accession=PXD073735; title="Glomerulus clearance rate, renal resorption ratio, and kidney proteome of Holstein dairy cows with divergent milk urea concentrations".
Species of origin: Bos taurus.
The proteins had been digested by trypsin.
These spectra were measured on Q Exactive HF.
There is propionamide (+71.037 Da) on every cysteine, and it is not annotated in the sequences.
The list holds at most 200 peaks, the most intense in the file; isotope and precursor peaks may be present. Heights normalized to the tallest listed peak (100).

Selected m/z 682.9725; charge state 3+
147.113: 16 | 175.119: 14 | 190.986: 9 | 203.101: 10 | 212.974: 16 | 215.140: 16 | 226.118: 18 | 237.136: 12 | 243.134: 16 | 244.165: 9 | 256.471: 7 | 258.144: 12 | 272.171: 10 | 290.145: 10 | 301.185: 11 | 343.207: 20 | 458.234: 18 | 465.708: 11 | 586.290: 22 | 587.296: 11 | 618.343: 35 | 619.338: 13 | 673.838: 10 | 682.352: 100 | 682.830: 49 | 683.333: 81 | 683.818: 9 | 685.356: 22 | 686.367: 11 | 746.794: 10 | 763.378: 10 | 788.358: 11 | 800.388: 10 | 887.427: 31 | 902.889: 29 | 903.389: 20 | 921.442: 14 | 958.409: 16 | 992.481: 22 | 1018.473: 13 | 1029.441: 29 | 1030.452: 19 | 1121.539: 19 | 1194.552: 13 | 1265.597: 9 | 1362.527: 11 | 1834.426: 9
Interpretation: LEDDDRDVAMSDVQDAPR, probability 0.99
Modified residues: none | Calculated monoisotopic mass: 2045.8960 Da | Explained intensity: 37% | Backbone bonds with an ion: 11 of 17 | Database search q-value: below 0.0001 | Source protein: Nuclear RNA export factor 1 (NXF1, Q1RMS5) | Location: 51-68 | Organism: Bos taurus | Precursor neutral mass: 2045.896 Da | Order not shown by the fragments: L1-E2, D3-V8
Fragment matches:
* 175.119 = y1
* 215.140 = a2
* 243.134 = b2
* 272.171 = y2
* 343.207 = y3
* 458.234 = y4
* 586.290 = y5
* 587.296 = y5 13C
* 685.356 = y6
* 800.388 = y7
* 887.427 = y8
* 902.889 = y16^2
* 903.389 = y16^2 13C
* 958.409 = b8
* 1018.473 = y9
* 1029.441 = b9
* 1030.452 = b9 13C
* 1362.527 = b12